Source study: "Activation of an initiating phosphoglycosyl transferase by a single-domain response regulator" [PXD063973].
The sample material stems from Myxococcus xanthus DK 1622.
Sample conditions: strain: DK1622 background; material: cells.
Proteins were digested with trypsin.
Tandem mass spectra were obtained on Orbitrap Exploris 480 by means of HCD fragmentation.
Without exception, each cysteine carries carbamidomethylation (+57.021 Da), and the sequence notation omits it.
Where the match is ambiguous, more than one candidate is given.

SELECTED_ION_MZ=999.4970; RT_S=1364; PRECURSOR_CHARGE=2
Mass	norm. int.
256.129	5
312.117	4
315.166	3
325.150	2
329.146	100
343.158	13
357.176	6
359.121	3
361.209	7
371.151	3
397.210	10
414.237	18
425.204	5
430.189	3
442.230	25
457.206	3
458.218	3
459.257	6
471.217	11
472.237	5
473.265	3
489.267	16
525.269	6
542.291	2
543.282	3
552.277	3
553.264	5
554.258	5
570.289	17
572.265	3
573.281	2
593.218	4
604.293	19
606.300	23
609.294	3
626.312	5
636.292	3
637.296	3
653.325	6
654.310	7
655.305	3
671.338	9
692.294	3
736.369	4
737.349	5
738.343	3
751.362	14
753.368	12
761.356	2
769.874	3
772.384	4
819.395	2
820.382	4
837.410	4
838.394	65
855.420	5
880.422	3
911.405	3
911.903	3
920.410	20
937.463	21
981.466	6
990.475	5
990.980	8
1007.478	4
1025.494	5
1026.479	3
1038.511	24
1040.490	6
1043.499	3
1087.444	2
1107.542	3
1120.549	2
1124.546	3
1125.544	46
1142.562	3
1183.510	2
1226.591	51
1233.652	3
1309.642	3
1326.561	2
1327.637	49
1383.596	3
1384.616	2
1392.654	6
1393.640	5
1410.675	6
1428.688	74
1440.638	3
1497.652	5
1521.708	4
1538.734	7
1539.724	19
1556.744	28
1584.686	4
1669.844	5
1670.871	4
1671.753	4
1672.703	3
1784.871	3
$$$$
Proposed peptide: VNDLQTTTSTVSFDQDVK
Assignment confidence: 0.90
Modifications: none; Elemental formula: C84H136N22O34; Theoretical neutral mass: 1996.9589 Da; Error: +10.3 ppm; Intensity explained: 72%; Bonds covered: 14 of 17; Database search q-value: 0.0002; Protein: Peptidase, S8A (Subtilisin) subfamily (MXAN_0653, Q1DEK2); Location: 185-202; Neutral mass: 1996.979 Da; Order taken from the database: V1-N2, D16-K18
Peaks accounted for: 361.209 is y3; 489.267 is y4; 604.293 is y5; 751.362 is y6; 838.394 is y7; 937.463 is y8; 1038.511 is y9; 1125.544 is y10; 1226.591 is y11; 1327.637 is y12; 1428.688 is y13; 1556.744 is y14; 1784.871 is y16; 329.146 is b3; 442.230 is b4; 570.289 is b5; 671.338 is b6; 772.384 is b7; 472.237 is y4-NH3; 820.382 is y7-H2O; 1107.542 is y10-H2O; 1410.675 is y13-H2O; 1538.734 is y14-H2O; 1539.724 is y14-NH3; 769.874 is y14-H2O++; 312.117 is b3-NH3; 425.204 is b4-NH3; 552.277 is b5-H2O; 553.264 is b5-NH3; 653.325 is b6-H2O; 654.310 is b6-NH3; 855.420 is b8-H2O; 1043.499 is b10-H2O; 1142.562 is b11-H2O; 414.237 is a4; 542.291 is a5; 990.475 is parent-H2O++; 990.980 is parent-NH3++; 357.176 is internal DLQ; 359.121 is internal DQD; 471.217 is internal NDLQ